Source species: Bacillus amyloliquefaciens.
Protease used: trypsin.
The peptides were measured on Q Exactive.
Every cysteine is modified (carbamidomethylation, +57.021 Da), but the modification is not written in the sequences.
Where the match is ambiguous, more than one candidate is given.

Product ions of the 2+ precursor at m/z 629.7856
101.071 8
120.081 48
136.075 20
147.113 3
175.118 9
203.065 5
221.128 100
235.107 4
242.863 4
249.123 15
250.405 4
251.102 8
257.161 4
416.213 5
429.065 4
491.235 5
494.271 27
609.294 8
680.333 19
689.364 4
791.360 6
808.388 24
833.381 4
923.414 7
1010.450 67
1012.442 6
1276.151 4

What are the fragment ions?
101.071 = Q immonium | 120.081 = F immonium | 136.075 = Y immonium | 175.118 = y1 | 203.065 = int. SD | 221.128 = a2 | 235.107 = int. FS | 249.123 = b2 | 257.161 = y2-NH3 | 494.271 = y4 | 609.294 = y5 | 680.333 = y6 | 791.360 = y7-NH3 | 808.388 = y7 | 923.414 = y8 | 1010.450 = y9

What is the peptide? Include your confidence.
TFSDQADGYVR
Conf.: confident, 99%

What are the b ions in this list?
b2.